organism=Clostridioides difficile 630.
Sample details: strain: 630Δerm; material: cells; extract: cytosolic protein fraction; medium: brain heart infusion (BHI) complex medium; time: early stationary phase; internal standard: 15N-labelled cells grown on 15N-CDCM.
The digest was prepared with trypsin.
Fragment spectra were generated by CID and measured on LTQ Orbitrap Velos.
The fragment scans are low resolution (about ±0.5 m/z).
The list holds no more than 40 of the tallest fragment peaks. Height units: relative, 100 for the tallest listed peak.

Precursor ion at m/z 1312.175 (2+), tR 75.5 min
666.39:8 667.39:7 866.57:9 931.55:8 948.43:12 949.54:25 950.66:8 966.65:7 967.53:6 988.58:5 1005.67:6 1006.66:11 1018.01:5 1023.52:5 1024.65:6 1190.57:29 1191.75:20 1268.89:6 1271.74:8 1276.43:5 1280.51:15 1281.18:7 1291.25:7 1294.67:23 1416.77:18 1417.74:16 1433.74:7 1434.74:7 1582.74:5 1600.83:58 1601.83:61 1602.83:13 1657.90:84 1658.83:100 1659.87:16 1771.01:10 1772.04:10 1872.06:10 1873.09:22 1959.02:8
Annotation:
y5: 666.39
y7: 866.57
b8-H2O: 948.43
b8-NH3: 949.54
b8-NH3 iso1: 950.66
b8: 966.65
b9-H2O: 1005.67
b9-NH3: 1006.66
y18^2: 1018.01
b9: 1023.52
b11-NH3 or y10: 1190.57
y12: 1416.77
y12 iso1: 1417.74
b13: 1433.74
b13 iso1: 1434.74
y14-H2O: 1582.74
y14: 1600.83
y14 iso1: 1601.83
y15: 1657.90
y15 iso1: 1658.83
y16: 1771.01
y16 iso1: 1772.04
y17: 1872.06
Leading candidate: M[Oxidation]LNTLYTLGPSPEPNLTVLW[Dioxidation]STK (very low)
Measured neutral mass: 2622.335 Da